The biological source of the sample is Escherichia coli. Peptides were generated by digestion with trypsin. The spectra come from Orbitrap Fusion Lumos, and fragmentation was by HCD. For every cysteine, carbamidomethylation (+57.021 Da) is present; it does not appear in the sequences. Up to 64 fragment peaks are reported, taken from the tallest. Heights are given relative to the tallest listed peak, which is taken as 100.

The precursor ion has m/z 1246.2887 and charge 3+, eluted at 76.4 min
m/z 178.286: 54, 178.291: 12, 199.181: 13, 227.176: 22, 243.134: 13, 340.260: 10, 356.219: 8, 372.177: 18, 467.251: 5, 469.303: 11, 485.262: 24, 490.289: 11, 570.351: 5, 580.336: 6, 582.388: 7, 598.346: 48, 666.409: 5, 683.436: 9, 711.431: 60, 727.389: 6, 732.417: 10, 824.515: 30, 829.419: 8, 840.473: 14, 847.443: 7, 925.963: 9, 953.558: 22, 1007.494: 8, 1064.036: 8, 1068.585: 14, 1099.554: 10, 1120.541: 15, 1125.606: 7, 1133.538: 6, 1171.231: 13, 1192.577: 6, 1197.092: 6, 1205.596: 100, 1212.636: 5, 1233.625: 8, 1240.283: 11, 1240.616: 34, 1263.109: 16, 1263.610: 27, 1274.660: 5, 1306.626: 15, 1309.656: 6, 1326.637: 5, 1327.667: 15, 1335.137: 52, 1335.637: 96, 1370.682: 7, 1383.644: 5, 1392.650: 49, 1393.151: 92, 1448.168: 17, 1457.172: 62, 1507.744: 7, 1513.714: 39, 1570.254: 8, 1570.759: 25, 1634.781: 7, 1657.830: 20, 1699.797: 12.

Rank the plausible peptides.
LIIEELLEDGSDPDALYTIEHHLSADDLETLEK
Chance of being right: 99%

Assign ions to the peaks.
490.289 y4, 732.417 y6, 847.443 y7, 1120.541 y10, 1233.625 y11, 1370.682 y12, 1507.744 y13, 925.963 y16(2+), 1007.494 y17(2+), 1064.036 y18(2+), 1099.554 y19(2+), 1205.596 y21(2+), 1263.109 y22(2+), 1306.626 y23(2+), 1335.137 y24(2+), 1392.650 y25(2+), 1457.172 y26(2+), 1513.714 y27(2+), 1570.254 y28(2+), 1634.781 y29(2+), 227.176 b2, 340.260 b3, 469.303 b4, 598.346 b5, 711.431 b6, 824.515 b7, 953.558 b8, 1068.585 b9, 1125.606 b10, 1212.636 b11, 1327.667 b12, 1197.092 y21-NH3(2+), 1383.644 y25-H2O(2+), 1448.168 y26-H2O(2+), 580.336 b5-H2O, 1309.656 b12-H2O, 199.181 a2, 570.351 a5, 683.436 a6, 1240.283 parent-H2O(3+), 1240.616 parent-NH3(3+), 243.134 int. IE, 356.219 int. IIE, 372.177 int. IEE, 485.262 int. IIEE, 1263.610 y22(2+) isotope, 1335.637 y24(2+) isotope, 1393.151 y25(2+) isotope, 1570.759 y28(2+) isotope

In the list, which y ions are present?
y4, y6, y7, y10, y11, y12, y13, y16, y17, y18, y19, y21, y22, y23, y24, y25, y26, y27, y28 and y29.